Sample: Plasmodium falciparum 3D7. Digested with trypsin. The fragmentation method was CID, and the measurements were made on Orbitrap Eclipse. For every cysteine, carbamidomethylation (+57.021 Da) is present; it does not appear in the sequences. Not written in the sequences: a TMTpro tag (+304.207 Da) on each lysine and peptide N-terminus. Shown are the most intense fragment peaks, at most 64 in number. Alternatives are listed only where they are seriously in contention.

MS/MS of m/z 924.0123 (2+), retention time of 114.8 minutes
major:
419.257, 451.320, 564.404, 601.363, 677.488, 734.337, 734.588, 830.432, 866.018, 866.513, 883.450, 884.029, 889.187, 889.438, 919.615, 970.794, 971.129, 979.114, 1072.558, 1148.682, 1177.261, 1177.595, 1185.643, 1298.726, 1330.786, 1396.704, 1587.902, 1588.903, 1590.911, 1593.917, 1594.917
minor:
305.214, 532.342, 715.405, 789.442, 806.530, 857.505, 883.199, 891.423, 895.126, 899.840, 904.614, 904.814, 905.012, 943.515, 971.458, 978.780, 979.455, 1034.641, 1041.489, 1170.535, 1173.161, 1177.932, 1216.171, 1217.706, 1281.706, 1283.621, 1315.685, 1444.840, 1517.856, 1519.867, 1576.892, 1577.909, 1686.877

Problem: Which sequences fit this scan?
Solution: NIS[+79.9663]NDLELIK
Probability: 0.99
Next best: -

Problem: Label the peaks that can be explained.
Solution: y1 451.320; b5-H3PO4 830.432; b9-H3PO4 1298.726; y3 677.488; y2 564.404; b7-H3PO4 1072.558; b9 1396.704; b8-H3PO4 1185.643; y5 919.615; b3-H3PO4 601.363; y7 1148.682; b1 419.257; y9-H3PO4 1330.786; b7 1170.535; b8 1283.621; y8-H3PO4 1217.706; y4 806.530; b2 532.342; b6-H3PO4 943.515; y6 1034.641; b4-H3PO4 715.405; b6 1041.489; y8 1315.685; whole tag 305.214

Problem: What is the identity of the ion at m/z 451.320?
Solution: For m/z 451.320, the assignment is y1: the last residue (K), charge 1+.

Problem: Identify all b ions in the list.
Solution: b1, b2, b6, b7, b8 and b9.

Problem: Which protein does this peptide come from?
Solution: Uncharacterized protein (PF3D7_1425800, Q8ILK5), residues 601 to 610.

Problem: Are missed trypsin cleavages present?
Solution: It has none.